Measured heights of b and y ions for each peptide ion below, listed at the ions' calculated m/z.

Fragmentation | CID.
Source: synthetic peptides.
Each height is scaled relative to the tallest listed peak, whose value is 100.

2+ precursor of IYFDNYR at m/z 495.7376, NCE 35
[
    175.119,"1" <y1>
    277.155,"29" <b2>
    284.130,"1" <y4++>
    338.182,"1" <y2>
    357.664,"2" <y5++>
    424.223,"3" <b3>
    439.196,"3" <y6++>
    452.225,"3" <y3>
    539.250,"2" <b4>
    567.252,"8" <y4>
    653.293,"1" <b5>
    714.321,"100" <y5>
    816.356,"1" <b6>
    877.384,"6" <y6>
]

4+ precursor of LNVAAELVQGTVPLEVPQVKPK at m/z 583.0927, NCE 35
[
    200.467,"1" <y5+++>
    228.134,"18" <b2>
    236.168,"1" <y4++>
    244.166,"1" <y2>
    300.197,"1" <y5++>
    327.203,"14" <b3>
    348.724,"5" <y6++>
    372.261,"1" <y3>
    378.901,"2" <y10+++>
    398.240,"17" <b4>
    398.258,"17" <y7++>
    411.924,"1" <y11+++>
    445.606,"1" <y12+++>
    469.277,"16" <b5>
    471.329,"4" <y4>
    507.300,"32" <y14+++>
    519.321,"5" <y9++>
    540.322,"16" <y15+++>
    567.848,"24" <y10++>
    578.017,"1" <y16+++>
    598.320,"19" <b6>
    599.388,"8" <y5>
    617.382,"3" <y11++>
    621.031,"7" <y17+++>
    644.710,"2" <y18+++>
    668.389,"24" <y19+++>
    696.417,"100" <y13++>
    696.440,"100" <y6>
    701.412,"17" <y20+++>
    711.404,"73" <b7>
    739.426,"2" <y21+++>
    760.446,"93" <y14++>
    795.509,"2" <y7>
    809.980,"5" <y15++>
    810.472,"20" <b8>
    866.522,"1" <y16++>
    924.551,"1" <y8>
    938.531,"2" <b9>
    966.562,"1" <y18++>
    995.552,"1" <b10>
    1002.080,"1" <y19++>
    1037.635,"1" <y9>
    1051.615,"1" <y20++>
    1092.125,"1" <b21++>
    1096.600,"1" <b11>
    1134.688,"1" <y10>
    1195.668,"1" <b12>
    1233.757,"1" <y11>
]

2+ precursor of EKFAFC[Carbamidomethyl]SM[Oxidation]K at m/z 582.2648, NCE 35
[
    258.145,"9" <b2>
    294.148,"4" <y2>
    312.163,"1" <b5++>
    380.162,"2" <y6++>
    381.180,"12" <y3>
    392.178,"1" <b6++>
    405.213,"25" <b3>
    453.696,"2" <y7++>
    476.250,"13" <b4>
    509.212,"4" <b8++>
    517.744,"17" <y8++>
    541.211,"100" <y4>
    623.319,"4" <b5>
    688.279,"54" <y5>
    759.316,"56" <y6>
    783.349,"3" <b6>
    870.381,"2" <b7>
    906.385,"94" <y7>
    1017.417,"10" <b8>
    1034.480,"1" <y8>
]

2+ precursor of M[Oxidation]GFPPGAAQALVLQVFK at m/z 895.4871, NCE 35
[
    294.181,"1" <y2>
    352.133,"10" <b3>
    393.250,"1" <y3>
    449.185,"1" <b4>
    459.295,"1" <y8++>
    521.308,"1" <y4>
    523.324,"1" <y9++>
    546.238,"1" <b5>
    594.361,"1" <y11++>
    603.260,"1" <b6>
    634.392,"3" <y5>
    671.398,"1" <y13++>
    674.297,"2" <b7>
    719.924,"100" <y14++>
    733.461,"2" <y6>
    745.334,"1" <b8>
    793.459,"5" <y15++>
    846.545,"1" <y7>
    873.392,"3" <b9>
    917.582,"1" <y8>
    944.429,"1" <b10>
    1045.641,"2" <y9>
    1057.514,"1" <b11>
    1116.678,"4" <y10>
    1156.582,"2" <b12>
    1187.715,"1" <y11>
    1244.736,"1" <y12>
    1269.666,"1" <b13>
    1341.789,"4" <y13>
    1397.725,"1" <b14>
    1438.842,"31" <y14>
    1496.793,"1" <b15>
    1585.910,"1" <y15>
    1643.861,"1" <b16>
]